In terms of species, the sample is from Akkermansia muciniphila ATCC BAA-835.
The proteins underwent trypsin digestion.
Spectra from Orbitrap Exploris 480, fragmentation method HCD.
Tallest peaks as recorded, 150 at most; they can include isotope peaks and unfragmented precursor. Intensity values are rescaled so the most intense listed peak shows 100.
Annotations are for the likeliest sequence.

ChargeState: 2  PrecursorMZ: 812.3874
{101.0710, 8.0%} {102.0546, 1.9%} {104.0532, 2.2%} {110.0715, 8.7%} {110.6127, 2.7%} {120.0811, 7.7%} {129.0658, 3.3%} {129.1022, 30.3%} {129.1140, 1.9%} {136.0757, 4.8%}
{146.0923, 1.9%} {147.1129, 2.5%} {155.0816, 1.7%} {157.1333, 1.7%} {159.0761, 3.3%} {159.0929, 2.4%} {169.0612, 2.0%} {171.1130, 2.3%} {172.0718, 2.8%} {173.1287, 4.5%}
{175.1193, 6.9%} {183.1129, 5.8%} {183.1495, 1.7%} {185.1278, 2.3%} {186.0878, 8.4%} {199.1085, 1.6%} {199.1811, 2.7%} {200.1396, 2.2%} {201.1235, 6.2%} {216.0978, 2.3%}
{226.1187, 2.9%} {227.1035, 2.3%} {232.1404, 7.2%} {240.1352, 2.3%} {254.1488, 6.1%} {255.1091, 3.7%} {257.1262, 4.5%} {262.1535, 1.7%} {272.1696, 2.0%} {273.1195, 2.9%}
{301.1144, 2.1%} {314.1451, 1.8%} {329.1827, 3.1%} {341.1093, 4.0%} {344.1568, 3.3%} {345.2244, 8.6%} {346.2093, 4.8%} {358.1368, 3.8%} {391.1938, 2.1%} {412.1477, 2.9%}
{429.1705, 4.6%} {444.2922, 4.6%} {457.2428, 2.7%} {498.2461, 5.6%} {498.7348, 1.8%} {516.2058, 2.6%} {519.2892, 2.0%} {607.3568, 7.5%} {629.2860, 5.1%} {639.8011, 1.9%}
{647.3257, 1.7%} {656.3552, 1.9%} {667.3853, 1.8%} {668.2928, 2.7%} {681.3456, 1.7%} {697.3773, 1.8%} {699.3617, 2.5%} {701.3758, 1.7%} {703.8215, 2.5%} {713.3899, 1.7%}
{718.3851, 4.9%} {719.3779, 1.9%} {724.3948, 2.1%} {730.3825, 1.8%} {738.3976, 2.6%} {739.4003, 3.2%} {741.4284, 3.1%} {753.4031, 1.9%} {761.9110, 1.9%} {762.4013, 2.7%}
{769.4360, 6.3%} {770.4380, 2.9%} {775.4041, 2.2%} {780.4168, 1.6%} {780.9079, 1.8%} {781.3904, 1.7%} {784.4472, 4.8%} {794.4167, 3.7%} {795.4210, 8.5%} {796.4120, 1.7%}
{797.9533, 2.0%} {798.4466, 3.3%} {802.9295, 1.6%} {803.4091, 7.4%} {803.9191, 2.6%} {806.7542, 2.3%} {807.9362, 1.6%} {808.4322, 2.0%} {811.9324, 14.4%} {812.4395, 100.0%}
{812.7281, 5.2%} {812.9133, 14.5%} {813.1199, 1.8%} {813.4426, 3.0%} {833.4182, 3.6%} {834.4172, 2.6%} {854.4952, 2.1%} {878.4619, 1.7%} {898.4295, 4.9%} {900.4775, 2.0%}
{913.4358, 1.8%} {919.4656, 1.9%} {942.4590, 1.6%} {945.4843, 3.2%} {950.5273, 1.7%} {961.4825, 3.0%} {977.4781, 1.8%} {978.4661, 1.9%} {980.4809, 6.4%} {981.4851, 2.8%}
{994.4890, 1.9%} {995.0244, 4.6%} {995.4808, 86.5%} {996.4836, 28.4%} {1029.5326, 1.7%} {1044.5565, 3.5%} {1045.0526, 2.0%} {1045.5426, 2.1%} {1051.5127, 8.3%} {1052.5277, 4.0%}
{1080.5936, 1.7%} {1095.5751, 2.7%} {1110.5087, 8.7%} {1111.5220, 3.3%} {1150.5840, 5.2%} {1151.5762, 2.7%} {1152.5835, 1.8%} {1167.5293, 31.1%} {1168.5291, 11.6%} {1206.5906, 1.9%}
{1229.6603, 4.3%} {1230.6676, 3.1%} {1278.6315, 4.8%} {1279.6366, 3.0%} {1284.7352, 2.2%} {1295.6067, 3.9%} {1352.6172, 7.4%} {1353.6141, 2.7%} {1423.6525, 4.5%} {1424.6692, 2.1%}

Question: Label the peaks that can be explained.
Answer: imm Q = 101.0710 | imm M = 104.0532 | AG internal = 129.0658 | imm R = 129.1140 | imm Y = 136.0757 | SA internal = 159.0761 | LG internal = 171.1130 | a2 = 173.1287 | y1 = 175.1193 | b2-H2O = 183.1129 | GQ internal = 186.0878 | b2 = 201.1235 | SAG internal = 216.0978 | y2 = 232.1404 | b3-H2O = 254.1488 | AGQ internal = 257.1262 | QGD internal = 301.1144 | AGQG internal = 314.1451 | b4 = 329.1827 | SAGQ internal = 344.1568 | y3 = 345.2244 | GQGD internal = 358.1368 | y4 = 444.2922 | b5 = 457.2428 | y9++ = 498.2461 | y5 = 607.3568 | b7 = 629.2860 | y13-NH3++ = 668.2928 | y14-NH3++ = 703.8215 | y6 = 738.3976 | y7 = 795.4210 | y8 = 898.4295 | y9 = 995.4808 | y9 isotope = 996.4836 | y10 = 1110.5087 | y11 = 1167.5293 | y11 isotope = 1168.5291 | y13 = 1352.6172 | y13 isotope = 1353.6141 | y14 = 1423.6525

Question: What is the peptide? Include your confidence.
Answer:
  LSAGQGDPCGMYVLGR (99%)
Likely also present: GNTFAQIKTEDKDGYNAIQVAFDAQKESR (4+), giving b2 = 172.0718 | y2 = 262.1535 | b3 = 273.1195 | y3 = 391.1938 | y4 = 519.2892 | y6 = 718.3851 | y7 = 833.4182 | y8 = 980.4809 | y9 = 1051.5127 | y10 = 1150.5840